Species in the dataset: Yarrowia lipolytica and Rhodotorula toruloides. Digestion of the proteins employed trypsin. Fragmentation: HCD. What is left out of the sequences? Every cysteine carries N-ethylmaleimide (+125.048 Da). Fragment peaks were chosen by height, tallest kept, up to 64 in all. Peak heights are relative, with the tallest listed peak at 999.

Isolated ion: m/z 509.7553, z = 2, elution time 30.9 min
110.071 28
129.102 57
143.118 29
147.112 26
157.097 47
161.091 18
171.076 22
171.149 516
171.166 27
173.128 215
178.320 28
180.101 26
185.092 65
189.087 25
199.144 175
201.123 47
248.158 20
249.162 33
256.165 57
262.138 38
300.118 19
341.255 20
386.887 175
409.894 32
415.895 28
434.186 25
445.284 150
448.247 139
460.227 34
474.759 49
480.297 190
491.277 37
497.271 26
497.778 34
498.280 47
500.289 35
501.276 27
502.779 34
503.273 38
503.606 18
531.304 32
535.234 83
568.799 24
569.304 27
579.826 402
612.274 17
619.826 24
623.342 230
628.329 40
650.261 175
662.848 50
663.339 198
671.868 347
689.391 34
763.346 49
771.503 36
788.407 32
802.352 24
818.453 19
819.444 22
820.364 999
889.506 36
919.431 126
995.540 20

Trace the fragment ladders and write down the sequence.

Neutral mass 1017.496 Da (precursor m/z 509.7553, 2+).

The y series goes from the C-terminus, and its starting value is water plus a proton (19.018):
y1 147.112: +128.094 = K
y2 262.138: +115.026 = D
y4 434.186: +172.048 = a mass that would fit D + G
y5 535.234: +101.048 = T
y6 650.261: +115.027 = D
y7 763.346: +113.085 = L/I
y8 820.364: +57.018 = G
y9 919.431: +99.067 = V
Delta (MH+ - last y): 99.07 = V

b ladder as read from the N-terminus, with a proton (1.007) as the base:
b2 199.144: +198.137 = a mass that would fit V + V
b3 256.165: +57.021 = G

That gives VVGLDT{172.048}DK; these steps do not settle the rest. Each L may be isoleucine.

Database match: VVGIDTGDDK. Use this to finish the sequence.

- GD: calculated 172.048, observed 172.048
Peptide mass: 1017.498 Da (calculated).

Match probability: 99%
Annotated peaks: [(820.364, "y8"), (171.149, "a2"), (199.144, "b2"), (650.261, "y6"), (919.431, "y9"), (535.234, "y5"), (129.102, "y1-H2O"), (256.165, "b3"), (763.346, "y7"), (157.097, "int. VG"), (262.138, "y2"), (460.227, "y9++"), (147.112, "y1"), (434.186, "y4"), (802.352, "y8-H2O")]